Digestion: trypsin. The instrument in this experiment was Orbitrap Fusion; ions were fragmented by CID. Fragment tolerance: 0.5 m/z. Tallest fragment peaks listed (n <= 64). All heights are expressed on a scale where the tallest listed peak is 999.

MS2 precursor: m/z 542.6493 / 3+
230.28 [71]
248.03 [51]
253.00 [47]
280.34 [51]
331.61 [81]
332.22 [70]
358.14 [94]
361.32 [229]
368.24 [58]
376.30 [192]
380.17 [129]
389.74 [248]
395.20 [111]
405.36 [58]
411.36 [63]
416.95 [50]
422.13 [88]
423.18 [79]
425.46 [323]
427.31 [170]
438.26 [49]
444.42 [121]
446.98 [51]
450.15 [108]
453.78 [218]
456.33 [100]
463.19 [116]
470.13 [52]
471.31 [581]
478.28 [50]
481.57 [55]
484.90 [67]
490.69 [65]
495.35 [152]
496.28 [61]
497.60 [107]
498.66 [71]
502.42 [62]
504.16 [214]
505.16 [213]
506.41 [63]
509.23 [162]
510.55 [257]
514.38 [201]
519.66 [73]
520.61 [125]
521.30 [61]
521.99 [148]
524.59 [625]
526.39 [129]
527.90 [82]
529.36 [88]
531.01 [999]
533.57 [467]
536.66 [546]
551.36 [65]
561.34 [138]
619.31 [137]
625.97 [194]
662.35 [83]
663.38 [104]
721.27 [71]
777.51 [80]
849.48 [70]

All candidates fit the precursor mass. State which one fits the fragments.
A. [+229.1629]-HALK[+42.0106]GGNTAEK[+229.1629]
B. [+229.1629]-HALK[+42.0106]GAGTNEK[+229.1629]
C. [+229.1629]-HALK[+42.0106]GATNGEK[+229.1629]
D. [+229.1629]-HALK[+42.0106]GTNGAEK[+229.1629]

[+229.1629]-HALK[+42.0106]GAGTNEK[+229.1629], choice B.

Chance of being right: 0.99
What each peak is: y1-H2O = 358.14, b4(2+) = 361.32, y1 = 376.30, b6(2+) = 425.46, b2 = 438.26, b8-H2O(2+) = 495.35, b8(2+) = 504.16, precursor-H2O(3+) = 536.66, b3 = 551.36, b9(2+) = 561.34, y3 = 619.31, b10(2+) = 625.97, b4 = 721.27, y5 = 777.51, b6 = 849.48